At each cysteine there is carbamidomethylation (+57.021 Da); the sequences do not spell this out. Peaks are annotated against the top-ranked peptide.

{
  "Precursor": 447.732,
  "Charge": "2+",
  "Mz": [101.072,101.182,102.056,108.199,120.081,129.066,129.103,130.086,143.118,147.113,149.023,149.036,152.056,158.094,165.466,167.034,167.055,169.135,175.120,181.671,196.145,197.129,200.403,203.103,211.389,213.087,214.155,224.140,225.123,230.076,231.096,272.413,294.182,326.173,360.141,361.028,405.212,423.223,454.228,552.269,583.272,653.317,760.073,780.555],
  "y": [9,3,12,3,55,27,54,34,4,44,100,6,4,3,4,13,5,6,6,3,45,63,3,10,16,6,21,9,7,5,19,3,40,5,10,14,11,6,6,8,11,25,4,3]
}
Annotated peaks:
| m/z | ion |
|---|---|
| 147.113 | y1 |
| 294.182 | y2 |
| 423.223 | y3 |
| 552.269 | y4 |
| 653.317 | y5 |
| 129.103 | y1-H2O |
| 130.086 | y1-NH3 |
| 405.212 | y3-H2O |
| 224.140 | b2-H2O |
| 225.123 | b2-NH3 |
| 326.173 | b3-NH3 |
| 454.228 | b4-H2O |
| 583.272 | b5-H2O |
| 101.072 | a1 |
| 214.155 | a2 |
| 360.141 | TEE internal |
| 102.056 | imm(E) |
| 120.081 | imm(F) |
Assignment: QITEEFK
Estimated confidence: very strong, 99%
Other candidates: none close
Modifications: none | Formula: C40H63N9O14 | Calculated mass: 893.4494 Da | Matched intensity: 49% | Bond coverage: 5 of 6 | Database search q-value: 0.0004 | Protein match: ABC transporter substrate-binding protein (ttg2D, Q0K680) | Position in protein: 96-102 | Species: Cupriavidus necator | Precursor neutral mass: 893.449 Da

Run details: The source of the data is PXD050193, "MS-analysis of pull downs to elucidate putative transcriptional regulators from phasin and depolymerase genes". The specimen is from Cupriavidus necator H16. Experimental condition: strain: Re2058/pCB113 (derived from H16); material: promoter pull-down eluate from crude protein extract; medium: mineral salts medium with canola oil and urea; treatment: promoter DNA pull-down. Enzyme: trypsin. Spectra from Q Exactive HF. Processing: isotope clusters collapsed and converted to charge 1; other peaks left as measured.